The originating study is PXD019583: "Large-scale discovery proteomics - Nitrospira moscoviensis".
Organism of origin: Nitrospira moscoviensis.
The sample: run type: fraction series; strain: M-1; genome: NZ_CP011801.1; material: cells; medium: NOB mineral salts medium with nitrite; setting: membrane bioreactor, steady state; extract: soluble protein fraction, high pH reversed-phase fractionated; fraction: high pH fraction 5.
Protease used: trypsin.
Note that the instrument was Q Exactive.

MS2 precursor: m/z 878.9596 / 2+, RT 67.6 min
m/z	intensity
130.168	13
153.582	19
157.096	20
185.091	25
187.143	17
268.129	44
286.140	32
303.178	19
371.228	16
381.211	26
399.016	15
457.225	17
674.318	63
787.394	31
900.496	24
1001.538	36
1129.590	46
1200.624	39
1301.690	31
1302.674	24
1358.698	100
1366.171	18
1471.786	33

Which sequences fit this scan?
SPTIGTAQTLLGNAEAGR
Estimated confidence: 0.99
Lower-ranked matches: none

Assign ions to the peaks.
157.096 (a2), 185.091 (b2), 268.129 (b3-H2O), 286.140 (b3), 303.178 (y3), 381.211 (b4-H2O), 674.318 (y7), 787.394 (y8), 900.496 (y9), 1001.538 (y10), 1129.590 (y11), 1200.624 (y12), 1301.690 (y13), 1358.698 (y14), 1471.786 (y15)

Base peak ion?
The identity of the m/z 1358.698 peak is y14: the last 14 residues (GTAQTLLGNAEAGR), charge 1+.

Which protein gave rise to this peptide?
Putative Cytochrome c (NITMOv2_3943, A0A0K2GH87), residues 25 to 42.

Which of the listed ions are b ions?
b2 and b3.

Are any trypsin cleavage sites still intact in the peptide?
There are none.